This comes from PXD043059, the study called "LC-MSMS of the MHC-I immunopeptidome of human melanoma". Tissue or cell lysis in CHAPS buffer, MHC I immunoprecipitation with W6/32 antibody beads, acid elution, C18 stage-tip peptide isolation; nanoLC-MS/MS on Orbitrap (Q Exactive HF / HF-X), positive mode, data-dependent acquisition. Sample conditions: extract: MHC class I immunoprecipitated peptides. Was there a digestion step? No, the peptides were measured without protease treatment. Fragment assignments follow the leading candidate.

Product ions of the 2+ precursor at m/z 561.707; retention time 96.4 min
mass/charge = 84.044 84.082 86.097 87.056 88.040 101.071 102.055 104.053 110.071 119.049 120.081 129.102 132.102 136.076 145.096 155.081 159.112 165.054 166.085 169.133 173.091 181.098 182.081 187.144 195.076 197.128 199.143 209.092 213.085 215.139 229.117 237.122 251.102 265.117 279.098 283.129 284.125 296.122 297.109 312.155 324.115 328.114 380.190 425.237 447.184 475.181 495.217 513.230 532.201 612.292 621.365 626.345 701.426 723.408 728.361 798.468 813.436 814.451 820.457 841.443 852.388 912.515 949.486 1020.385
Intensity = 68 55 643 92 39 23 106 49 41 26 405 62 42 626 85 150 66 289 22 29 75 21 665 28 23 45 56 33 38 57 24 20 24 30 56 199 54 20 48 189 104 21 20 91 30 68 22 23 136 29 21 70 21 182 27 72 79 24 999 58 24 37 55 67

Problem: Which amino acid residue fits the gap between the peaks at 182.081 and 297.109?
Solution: Difference 115.028, in line with aspartate (D) (residue mass 115.027).

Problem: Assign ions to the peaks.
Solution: 84.044 [a1]; 88.040 [immonium D]; 101.071 [immonium Q]; 104.053 [immonium M]; 120.081 [immonium F]; 136.076 [immonium Y]; 182.081 [y1]; 195.076 [b2-18]; 213.085 [b2]; 279.098 [y2-18]; 297.109 [y2]; 328.114 [b3]; 447.184 [a4]; 475.181 [b4]; 532.201 [b5]

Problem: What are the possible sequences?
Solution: (-17.03)-QTDFGMYDY
Match confidence: secure, 99%

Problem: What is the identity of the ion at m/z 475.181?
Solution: The ion observed at m/z 475.181 is b4. It represents the first 4 residues (QTDF), charge 1+.

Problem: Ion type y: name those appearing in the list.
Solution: y1 and y2.